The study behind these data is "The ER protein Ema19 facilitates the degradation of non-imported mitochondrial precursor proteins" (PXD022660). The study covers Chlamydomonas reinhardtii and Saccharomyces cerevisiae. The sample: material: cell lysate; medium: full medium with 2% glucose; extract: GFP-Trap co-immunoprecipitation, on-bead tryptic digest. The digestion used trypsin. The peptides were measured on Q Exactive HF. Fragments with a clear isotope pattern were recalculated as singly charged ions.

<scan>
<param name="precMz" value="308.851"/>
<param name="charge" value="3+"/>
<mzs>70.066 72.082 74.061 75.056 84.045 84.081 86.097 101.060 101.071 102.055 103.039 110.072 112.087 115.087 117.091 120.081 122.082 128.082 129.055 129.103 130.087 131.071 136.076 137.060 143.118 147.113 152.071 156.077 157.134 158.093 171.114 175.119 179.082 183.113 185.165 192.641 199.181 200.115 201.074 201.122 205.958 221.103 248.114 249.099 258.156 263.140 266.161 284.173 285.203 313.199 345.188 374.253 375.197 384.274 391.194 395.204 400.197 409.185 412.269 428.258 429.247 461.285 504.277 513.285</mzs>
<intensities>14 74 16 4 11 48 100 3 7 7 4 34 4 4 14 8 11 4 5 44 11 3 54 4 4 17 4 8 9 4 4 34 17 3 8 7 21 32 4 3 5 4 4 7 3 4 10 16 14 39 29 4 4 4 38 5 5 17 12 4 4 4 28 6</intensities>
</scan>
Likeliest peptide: [+43.0058]-RLVTQHK (confidence 0.70)
Neutral mass: 923.531 Da
Identified fragments: Imm-L/I at 86.097, Imm-V at 72.082, Imm-K-NH3 at 84.081, y(1)-H2O at 129.103, b(2) at 313.199, Imm-H at 110.072, b(1) at 200.115, y(1) at 147.113, y(1)++ at 74.061, y(2) at 284.173, a(2) at 285.203, b(3) at 412.269, Imm-Q-NH3 at 84.045, y(1)-NH3 at 130.087, y(2)-H2O at 266.161, Imm-Q at 101.071, y(4) at 513.285, y(3)-NH3 at 395.204, a(3) at 384.274, Imm-R-NH3 at 112.087, int VT at 201.122, int VT-H2O at 183.113